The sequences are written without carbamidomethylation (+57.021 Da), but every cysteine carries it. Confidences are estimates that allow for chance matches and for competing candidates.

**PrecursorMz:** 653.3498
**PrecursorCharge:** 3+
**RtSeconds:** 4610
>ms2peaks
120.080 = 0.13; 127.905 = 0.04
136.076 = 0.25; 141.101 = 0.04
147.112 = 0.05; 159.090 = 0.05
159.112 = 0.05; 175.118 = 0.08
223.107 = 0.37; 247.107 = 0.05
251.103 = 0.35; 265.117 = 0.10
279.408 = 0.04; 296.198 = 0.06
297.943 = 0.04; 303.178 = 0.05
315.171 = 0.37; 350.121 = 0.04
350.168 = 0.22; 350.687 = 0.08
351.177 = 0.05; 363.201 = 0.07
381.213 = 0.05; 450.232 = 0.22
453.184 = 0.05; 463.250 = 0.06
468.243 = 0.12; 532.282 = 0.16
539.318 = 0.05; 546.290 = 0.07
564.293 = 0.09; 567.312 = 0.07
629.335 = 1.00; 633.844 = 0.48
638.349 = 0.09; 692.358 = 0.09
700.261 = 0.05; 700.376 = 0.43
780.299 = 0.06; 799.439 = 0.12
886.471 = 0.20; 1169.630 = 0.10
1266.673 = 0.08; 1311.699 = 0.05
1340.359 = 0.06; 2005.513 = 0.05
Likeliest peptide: SYVLTQPPSVSVAPGQTAR
Estimated confidence: 0.99
Molecular formula: C86H140N24O28; Precursor error: +0.3 ppm; Bond coverage: 12 of 18; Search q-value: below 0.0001; Neutral mass: 1957.028 Da; Peptide ends: one end was not made by the enzyme
Explained peaks:
136.076 Y immonium
175.118 y1
223.107 a2
251.103 b2
315.171 y6²⁺
350.168 b3
350.687 y7²⁺
381.213 PPSV internal
463.250 b4
468.243 PPSVS internal
532.282 y5
546.290 b5-H2O
564.293 b5
567.312 PPSVSV internal
629.335 y6
633.844 y13²⁺
692.358 b6
700.376 y7
799.439 y8
886.471 b8
1169.630 y12
1266.673 y13
1311.699 b13-H2O

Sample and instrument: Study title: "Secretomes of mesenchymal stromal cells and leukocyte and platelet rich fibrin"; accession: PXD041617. Biological source: Homo sapiens. Recorded for this sample: material: L-PRF conditioned medium; extract: conditioned medium, 3 kDa ultrafiltration. Proteolysis: trypsin. Instrument: LTQ Orbitrap Elite (fragmentation by HCD).